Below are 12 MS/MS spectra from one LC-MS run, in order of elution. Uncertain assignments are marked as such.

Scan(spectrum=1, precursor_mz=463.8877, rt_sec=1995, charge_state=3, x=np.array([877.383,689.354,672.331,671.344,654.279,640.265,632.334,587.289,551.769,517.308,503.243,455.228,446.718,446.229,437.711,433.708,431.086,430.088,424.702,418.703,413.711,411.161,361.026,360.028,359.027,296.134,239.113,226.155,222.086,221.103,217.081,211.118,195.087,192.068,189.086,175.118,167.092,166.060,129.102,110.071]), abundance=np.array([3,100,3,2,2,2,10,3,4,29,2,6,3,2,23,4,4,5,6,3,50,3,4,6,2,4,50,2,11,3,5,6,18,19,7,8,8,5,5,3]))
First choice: SEAPKEEAGETNK 90%
Modified residues: none
Elemental formula: C56H92N16O25
Residues whose order the peaks leave open: S1-E2, E6-K13
Peak identities:
* 129.102 = y1-H2O
* 189.086 = a2
* 217.081 = b2
* 503.243 = y9^2
* 551.769 = y10^2
* 587.289 = y11^2
* 877.383 = y8

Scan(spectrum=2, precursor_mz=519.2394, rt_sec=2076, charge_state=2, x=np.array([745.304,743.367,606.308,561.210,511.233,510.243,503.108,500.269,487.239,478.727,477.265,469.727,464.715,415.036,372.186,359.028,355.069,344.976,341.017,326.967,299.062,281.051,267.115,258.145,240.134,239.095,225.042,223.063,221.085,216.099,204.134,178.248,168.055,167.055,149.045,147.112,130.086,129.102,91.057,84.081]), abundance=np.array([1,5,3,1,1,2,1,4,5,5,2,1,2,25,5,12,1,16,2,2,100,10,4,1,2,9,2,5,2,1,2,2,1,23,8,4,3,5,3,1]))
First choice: M(+15.99)FHETTQK 90%
Modified residues: oxidation on M1
Elemental formula: C44H68N12O15S
Residues whose order the peaks leave open: M1-F2, T5-Q7
Peak identities:
* 84.081 = imm. K-NH3
* 129.102 = y1-H2O
* 130.086 = y1-NH3
* 147.112 = y1
* 258.145 = y2-NH3
* 267.115 = a2
* 372.186 = y6^2
* 477.265 = y4
* 487.239 = p-CH4SO^2
* 561.210 = b4
* 606.308 = y5
* 743.367 = y6

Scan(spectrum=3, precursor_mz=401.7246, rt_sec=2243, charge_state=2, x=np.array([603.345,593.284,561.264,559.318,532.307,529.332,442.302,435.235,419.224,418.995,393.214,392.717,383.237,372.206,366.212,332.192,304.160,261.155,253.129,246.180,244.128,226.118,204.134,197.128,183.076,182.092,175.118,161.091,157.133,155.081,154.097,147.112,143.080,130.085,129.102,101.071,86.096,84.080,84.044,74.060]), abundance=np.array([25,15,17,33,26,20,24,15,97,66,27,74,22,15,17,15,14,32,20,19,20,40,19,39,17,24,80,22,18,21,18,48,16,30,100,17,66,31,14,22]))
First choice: QAALSANK 99%
Modified residues: none
Elemental formula: C33H59N11O12
Residues whose order the peaks leave open: Q1-A2
Peak identities:
* 84.044 = imm. Q-NH3
* 84.080 = imm. K-NH3
* 86.096 = imm. L/I
* 101.071 = a1
* 129.102 = y1-H2O
* 130.085 = y1-NH3
* 143.080 = internal AA
* 147.112 = y1
* 182.092 = b2-H2O
* 183.076 = b2-NH3
* 244.128 = y2-NH3
* 253.129 = b3-H2O
* 261.155 = y2
* 332.192 = y3
* 366.212 = b4-H2O
* 392.717 = p-H2O^2
* 393.214 = p-NH3^2
* 419.224 = y4
* 532.307 = y5
* 603.345 = y6

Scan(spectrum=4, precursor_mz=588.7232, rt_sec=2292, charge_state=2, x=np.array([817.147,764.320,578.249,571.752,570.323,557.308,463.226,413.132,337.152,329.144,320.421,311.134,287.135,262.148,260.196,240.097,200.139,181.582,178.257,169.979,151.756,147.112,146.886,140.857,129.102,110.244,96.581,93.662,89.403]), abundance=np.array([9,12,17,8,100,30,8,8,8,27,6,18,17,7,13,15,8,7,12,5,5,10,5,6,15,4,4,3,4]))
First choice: (-17.03)-QEDGGEDSNSR 90%
Modified residues: cyclisation to pyroglutamate on the N-terminus
Elemental formula: C43H65N15O24
Residues whose order the peaks leave open: Q1-G4, G5-E6, S8-N9, S10-R11
Peak identities:
* 262.148 = y2
* 413.132 = b4
* 463.226 = y4
* 578.249 = y5
* 764.320 = y7

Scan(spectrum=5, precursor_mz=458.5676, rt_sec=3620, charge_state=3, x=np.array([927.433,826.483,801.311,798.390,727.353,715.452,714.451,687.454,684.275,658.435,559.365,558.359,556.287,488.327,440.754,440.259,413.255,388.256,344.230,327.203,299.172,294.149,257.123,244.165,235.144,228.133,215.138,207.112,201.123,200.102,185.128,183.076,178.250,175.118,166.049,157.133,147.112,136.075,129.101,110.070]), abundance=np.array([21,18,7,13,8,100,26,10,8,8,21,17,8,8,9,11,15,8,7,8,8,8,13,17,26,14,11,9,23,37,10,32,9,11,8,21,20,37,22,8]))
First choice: VYAIEATC[+71.0371]HAPK 90%
Peak identities:
* 110.070 = imm. H
* 129.101 = y1-H2O
* 136.075 = imm. Y
* 147.112 = y1
* 235.144 = a2
* 244.165 = y2
* 727.353 = y6
* 798.390 = y7
* 927.433 = y8

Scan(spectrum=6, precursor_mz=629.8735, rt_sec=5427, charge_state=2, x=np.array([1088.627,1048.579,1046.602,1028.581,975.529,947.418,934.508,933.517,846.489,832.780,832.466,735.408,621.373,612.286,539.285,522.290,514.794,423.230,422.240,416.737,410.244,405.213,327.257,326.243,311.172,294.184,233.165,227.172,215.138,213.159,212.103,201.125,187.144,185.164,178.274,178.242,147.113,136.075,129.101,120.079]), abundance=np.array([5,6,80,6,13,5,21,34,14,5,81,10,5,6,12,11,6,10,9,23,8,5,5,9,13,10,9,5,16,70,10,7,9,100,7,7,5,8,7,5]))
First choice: VILTPNVVEFK 99%
Modified residues: none
Elemental formula: C60H99N13O16
Residues whose order the peaks leave open: V1-I2
Peak identities:
* 120.079 = imm. F
* 147.113 = y1
* 185.164 = a2
* 212.103 = internal PN
* 213.159 = b2
* 294.184 = y2
* 311.172 = internal PNV
* 326.243 = b3
* 405.213 = y3-H2O
* 410.244 = internal PNVV
* 416.737 = y7^2
* 423.230 = y3
* 514.794 = y9-H2O^2
* 522.290 = y4
* 539.285 = internal PNVVE
* 621.373 = y5
* 735.408 = y6
* 832.466 = y7
* 933.517 = y8
* 1028.581 = y9-H2O
* 1046.602 = y9

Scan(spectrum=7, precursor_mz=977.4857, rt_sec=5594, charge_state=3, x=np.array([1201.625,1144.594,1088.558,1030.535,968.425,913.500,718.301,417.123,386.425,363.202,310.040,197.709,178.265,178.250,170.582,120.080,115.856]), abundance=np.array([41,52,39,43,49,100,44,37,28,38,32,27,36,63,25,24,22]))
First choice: DGDEIIIDADNNKIDLLVSDKEMAQR 60%
Peak identities:
* 417.123 = b4
* 1030.535 = y18^2
* 1144.594 = y20^2

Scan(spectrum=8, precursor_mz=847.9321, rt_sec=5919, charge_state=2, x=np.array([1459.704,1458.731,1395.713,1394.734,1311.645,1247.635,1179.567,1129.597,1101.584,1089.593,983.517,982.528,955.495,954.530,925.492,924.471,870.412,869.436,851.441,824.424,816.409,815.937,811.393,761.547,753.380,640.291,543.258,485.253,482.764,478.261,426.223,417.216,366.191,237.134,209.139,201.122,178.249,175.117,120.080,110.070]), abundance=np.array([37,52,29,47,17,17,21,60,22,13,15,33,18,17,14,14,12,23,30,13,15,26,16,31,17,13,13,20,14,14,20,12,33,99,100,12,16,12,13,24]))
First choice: HVFSATQLAAM(+15.99)FIDK 90%
Modified residues: oxidation on M11
Elemental formula: C77H119N19O22S
Residues whose order the peaks leave open: H1-V2, S4-Q7, A10-K15
Peak identities:
* 110.070 = imm. H
* 120.080 = imm. F
* 209.139 = a2
* 237.134 = b2
* 366.191 = b3-H2O
* 478.261 = b9^2
* 753.380 = b7-H2O
* 811.393 = y7
* 924.471 = y8
* 955.495 = b9
* 1089.593 = y10-CH4SO
* 1311.645 = y12
* 1458.731 = y13

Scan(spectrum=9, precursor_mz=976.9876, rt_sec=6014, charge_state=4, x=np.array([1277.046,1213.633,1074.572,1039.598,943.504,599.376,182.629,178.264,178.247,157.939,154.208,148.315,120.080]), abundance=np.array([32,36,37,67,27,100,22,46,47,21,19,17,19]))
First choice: KSDSVEITTIC[+71.0371]PDVENSQFVVQSNC[+71.0371]PETIPEILK 60%
Peak identities:
* 120.080 = imm. F
* 599.376 = y5
* 1039.598 = y9
* 1074.572 = b10
* 1213.633 = y10

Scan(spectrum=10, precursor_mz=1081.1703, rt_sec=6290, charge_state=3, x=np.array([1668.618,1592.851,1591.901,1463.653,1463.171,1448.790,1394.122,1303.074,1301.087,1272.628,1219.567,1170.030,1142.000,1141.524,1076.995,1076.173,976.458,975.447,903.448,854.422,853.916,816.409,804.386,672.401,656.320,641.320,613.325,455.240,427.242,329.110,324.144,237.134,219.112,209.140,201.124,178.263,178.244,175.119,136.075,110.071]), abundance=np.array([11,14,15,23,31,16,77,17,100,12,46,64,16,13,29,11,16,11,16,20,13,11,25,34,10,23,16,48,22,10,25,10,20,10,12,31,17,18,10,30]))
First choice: AFVHWYVGEGMEEGEFTEAREDLAALER 90%
Modified residues: none
Elemental formula: C144H209N37O47S
Residues whose order the peaks leave open: A1-F2, G10-E13, G14-D22, L23-E27
Peak identities:
* 110.071 = imm. H
* 136.075 = imm. Y
* 175.119 = y1
* 209.140 = internal VH-CO
* 219.112 = b2
* 237.134 = internal VH
* 324.144 = internal HW
* 427.242 = a4
* 455.240 = b4
* 613.325 = a5
* 641.320 = b5
* 672.401 = y6
* 804.386 = b6
* 816.409 = y14-H2O^2
* 853.916 = y15^2
* 854.422 = y15^2 isotope
* 903.448 = b7
* 975.447 = y25^3
* 1076.995 = y19^2
* 1141.524 = y20^2
* 1170.030 = y21^2
* 1219.567 = y22^2
* 1301.087 = y23^2
* 1394.122 = y24^2

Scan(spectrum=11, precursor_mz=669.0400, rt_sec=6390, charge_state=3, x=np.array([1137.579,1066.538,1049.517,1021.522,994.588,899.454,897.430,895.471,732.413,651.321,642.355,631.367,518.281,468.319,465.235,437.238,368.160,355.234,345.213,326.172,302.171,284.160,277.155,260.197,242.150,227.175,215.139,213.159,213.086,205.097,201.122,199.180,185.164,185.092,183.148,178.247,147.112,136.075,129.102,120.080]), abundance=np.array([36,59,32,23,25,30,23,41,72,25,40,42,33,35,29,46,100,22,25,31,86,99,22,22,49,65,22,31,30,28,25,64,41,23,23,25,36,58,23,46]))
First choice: ILLQLC[+71.0371]LAGNYTLEEIK 90%
Peak identities:
* 129.102 = y1-H2O
* 136.075 = imm. Y
* 147.112 = y1
* 199.180 = a2
* 227.175 = b2
* 242.150 = internal LAG
* 260.197 = y2
* 355.234 = internal LLQ
* 468.319 = b4
* 518.281 = y4
* 631.367 = y5
* 732.413 = y6
* 895.471 = y7
* 1049.517 = y9-NH3
* 1066.538 = y9
* 1137.579 = y10

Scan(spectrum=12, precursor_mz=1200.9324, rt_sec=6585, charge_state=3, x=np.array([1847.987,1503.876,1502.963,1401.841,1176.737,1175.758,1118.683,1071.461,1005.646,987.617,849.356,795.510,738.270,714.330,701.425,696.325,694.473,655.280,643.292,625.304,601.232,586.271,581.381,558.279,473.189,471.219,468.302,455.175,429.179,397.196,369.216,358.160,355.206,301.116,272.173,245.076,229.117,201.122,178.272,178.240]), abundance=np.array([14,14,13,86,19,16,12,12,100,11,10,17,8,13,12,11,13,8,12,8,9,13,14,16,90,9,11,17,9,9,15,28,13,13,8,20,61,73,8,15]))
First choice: DLEDIGAGDQGIMFGYATDETPEGLPLTILLAHK 90%
Modified residues: none
Elemental formula: C160H250N38O54S
Residues whose order the peaks leave open: D1-L2, G8-G11, I12-A17, T18-T21, P22-E23, G24-L25, P26-L27, A32-K34
Peak identities:
* 201.122 = a2
* 229.117 = b2
* 245.076 = internal ED
* 301.116 = internal GDQ
* 355.206 = y3
* 358.160 = b3
* 455.175 = b4-H2O
* 468.302 = y4
* 473.189 = b4
* 558.279 = a5
* 581.381 = y5
* 586.271 = b5
* 643.292 = b6
* 694.473 = y6
* 696.325 = b7-H2O
* 701.425 = y13^2
* 714.330 = b7
* 795.510 = y7
* 987.617 = y9-H2O
* 1005.646 = y9
* 1071.461 = b11
* 1175.758 = y11
* 1401.841 = y13
* 1847.987 = y17

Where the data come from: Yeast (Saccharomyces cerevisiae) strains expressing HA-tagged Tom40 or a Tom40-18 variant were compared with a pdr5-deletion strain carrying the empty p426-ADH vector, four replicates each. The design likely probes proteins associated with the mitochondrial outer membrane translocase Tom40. Sample details: organism: Saccharomyces cerevisiae. Digested with trypsin. How were the ions fragmented? By HCD.